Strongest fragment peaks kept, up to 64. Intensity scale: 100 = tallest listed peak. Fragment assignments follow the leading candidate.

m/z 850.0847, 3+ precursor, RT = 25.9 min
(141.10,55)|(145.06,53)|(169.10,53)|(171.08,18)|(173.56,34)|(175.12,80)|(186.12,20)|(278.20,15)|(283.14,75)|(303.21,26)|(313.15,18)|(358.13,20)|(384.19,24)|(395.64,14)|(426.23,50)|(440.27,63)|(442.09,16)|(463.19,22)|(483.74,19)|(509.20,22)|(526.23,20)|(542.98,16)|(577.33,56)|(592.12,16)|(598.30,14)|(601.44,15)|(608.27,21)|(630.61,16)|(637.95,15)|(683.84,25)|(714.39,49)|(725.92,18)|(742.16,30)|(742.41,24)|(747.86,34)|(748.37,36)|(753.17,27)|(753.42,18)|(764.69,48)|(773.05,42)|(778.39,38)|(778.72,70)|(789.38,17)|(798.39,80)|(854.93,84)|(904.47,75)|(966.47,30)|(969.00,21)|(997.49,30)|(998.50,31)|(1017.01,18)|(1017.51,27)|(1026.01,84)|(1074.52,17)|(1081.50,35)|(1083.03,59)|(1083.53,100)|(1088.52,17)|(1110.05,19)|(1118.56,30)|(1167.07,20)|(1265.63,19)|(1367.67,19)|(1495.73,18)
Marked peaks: no ion series assigned
Sequence: not identified
Observed mass: 2547.232 Da

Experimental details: Digested with trypsin. Instrument | Orbitrap Fusion.